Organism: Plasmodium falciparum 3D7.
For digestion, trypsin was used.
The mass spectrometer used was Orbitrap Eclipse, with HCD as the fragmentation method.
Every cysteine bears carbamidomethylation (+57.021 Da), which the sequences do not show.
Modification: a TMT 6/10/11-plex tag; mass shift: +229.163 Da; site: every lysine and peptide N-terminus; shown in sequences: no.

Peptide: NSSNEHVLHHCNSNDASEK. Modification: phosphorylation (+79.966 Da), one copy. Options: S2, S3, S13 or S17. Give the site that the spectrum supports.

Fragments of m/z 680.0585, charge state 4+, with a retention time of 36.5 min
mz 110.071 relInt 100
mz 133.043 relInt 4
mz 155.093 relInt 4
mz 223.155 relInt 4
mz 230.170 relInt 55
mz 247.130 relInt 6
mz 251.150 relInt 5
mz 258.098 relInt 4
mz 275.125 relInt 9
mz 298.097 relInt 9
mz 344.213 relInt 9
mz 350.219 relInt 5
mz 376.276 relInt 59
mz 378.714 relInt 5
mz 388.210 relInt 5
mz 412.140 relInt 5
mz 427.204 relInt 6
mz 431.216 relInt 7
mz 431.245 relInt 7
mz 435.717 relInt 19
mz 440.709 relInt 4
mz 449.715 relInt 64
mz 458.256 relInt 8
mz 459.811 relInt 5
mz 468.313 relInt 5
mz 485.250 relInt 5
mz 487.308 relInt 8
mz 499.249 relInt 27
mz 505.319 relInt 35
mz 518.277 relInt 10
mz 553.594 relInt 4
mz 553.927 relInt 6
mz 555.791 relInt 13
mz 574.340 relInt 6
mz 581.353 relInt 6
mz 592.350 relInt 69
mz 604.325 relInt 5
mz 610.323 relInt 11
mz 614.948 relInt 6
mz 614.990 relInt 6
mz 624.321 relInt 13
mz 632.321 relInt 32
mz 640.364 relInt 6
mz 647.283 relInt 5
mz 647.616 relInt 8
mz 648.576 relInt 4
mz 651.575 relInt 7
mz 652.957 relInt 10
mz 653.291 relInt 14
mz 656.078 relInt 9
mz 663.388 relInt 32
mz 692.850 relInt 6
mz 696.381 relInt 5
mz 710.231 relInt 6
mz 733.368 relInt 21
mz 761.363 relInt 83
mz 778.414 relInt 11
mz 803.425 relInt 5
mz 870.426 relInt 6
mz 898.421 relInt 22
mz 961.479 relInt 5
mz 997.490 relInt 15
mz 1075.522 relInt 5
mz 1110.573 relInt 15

Looking at y3 at 592.350, y4 at 663.388 and y5 at 778.414, the match is with S13, not with S17. Localization to S13 is in line with b6++ at 449.715, b4 at 632.321 and b5 at 761.363; localization to S3 is not. The assignment to S13 agrees with b6++ at 449.715, b4 at 632.321 and b5 at 761.363, while the assignment to S2 does not. S13 bears the modification, and the peptide is NSSNEHVLHHCNS[+79.9663]NDASEK.

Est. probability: 0.99
Fragment matches: y1 (376.276), y2 (505.319), y3 (592.350), y4 (663.388), y5 (778.414), y14+++ (652.957), b1 (344.213), b2 (431.245), b3 (518.277), b4 (632.321), b5 (761.363), b6 (898.421), b6++ (449.715), b7 (997.490), b7++ (499.249), b8 (1110.573), b8++ (555.791), b9++ (624.321), b10++ (692.850), b12+++ (553.594), y2-H2O (487.308), y3-H2O (574.340), y7-H3PO4 (961.479), y8-H3PO4 (1075.522), b6-H2O++ (440.709), a4 (604.325), a5 (733.368), a6 (870.426), internal LH-CO (223.155), internal HH-CO (247.130), internal LH (251.150), internal HH (275.125), internal HC (298.097), internal HVL (350.219), internal LHH (388.210), internal HCN (412.140), Imm-H (110.071), Imm-C(cam) (133.043), whole tag (230.170), b12+++ iso1 (553.927), y14+++ iso1 (653.291)